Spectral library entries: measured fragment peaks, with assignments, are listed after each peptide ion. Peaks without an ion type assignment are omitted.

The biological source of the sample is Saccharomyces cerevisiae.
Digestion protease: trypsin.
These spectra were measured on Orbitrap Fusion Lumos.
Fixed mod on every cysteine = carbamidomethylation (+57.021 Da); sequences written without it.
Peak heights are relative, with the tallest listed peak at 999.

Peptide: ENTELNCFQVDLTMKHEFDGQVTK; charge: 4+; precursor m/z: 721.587
203.103/84 [int(TE-28)]
216.098/68 [a2]
226.082/256 [b2-18]
228.134/77 [int(LN)]
231.098/161 [int(TE)]
244.093/119 [b2]
248.161/150 [y2]
275.081/161 [int(NC)]
276.134/85 [int(FQ)]
327.130/271 [b3-18]
388.165/66 [int(LNC)]
436.165/68 [int(CFQ)]
456.173/213 [b4-18]
474.184/61 [b4]
530.757/109 [y9(2+)]
532.310/268 [y5]
550.208/60 [int(NCFQ)]
569.257/78 [b5-18]
587.268/64 [b5]
594.805/74 [y10(2+)]
647.336/81 [y6]
660.325/94 [y11(2+)]
675.004/67 [y17(3+)]
710.849/289 [y12(2+)]
728.348/196 [y18(3+)]
766.362/352 [y19(3+)]
767.391/290 [y13(2+)]
794.405/168 [y7]
804.057/333 [y20(3+)]
815.899/77 [y14-18(2+)]
824.904/977 [y14(2+)]
843.331/110 [b7-18]
844.319/68 [b7-17]
861.342/104 [b7]
865.433/70 [y15-18(2+)]
874.438/999 [y15(2+)]
880.753/93 [y22(3+)]
923.448/156 [y8]
929.463/126 [y16-18(2+)]
929.957/422 [y16-17(2+)]
938.468/573 [y16(2+)]
1012.002/547 [y17(2+)]
1060.506/352 [y9]
1092.017/252 [y18(2+)]
1149.038/186 [y19(2+)]
1188.601/93 [y10]
1205.580/71 [y20(2+)]
Confidence in the match: 99%

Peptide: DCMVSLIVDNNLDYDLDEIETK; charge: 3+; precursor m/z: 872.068
201.123/74 [int(SL)]
230.077/69 [int(DN)]
248.070/58 [a2]
248.160/176 [y2]
276.065/540 [b2]
314.207/71 [int(SLI)]
344.120/81 [int(DNN)]
358.161/44 [int(LDE)]
359.192/148 [y3-18]
377.203/199 [y3]
391.147/44 [int(CMV)]
407.105/435 [b3]
413.276/50 [int(VSLI)]
443.188/70 [int(VDNN)]
457.204/65 [int(DNNL)]
473.188/51 [int(DLDE)]
478.179/64 [a4]
490.287/172 [y4]
506.174/204 [b4]
507.209/45 [int(LDYD)]
575.195/86 [b5-18]
593.206/64 [b5]
619.329/157 [y5]
688.279/248 [b6-18]
706.290/179 [b6]
734.356/294 [y6]
801.364/85 [b7-18]
819.374/206 [b7]
847.441/311 [y7]
918.442/77 [b8]
962.467/486 [y8]
1125.530/517 [y9]
1222.545/75 [y10-18]
1240.557/999 [y10]
1261.553/51 [b11]
1353.641/220 [y11]
1467.685/79 [y12]
1581.726/53 [y13]
1679.731/61 [y14-17]
1696.755/95 [y14]
1795.822/49 [y15]
Confidence in the match: 99%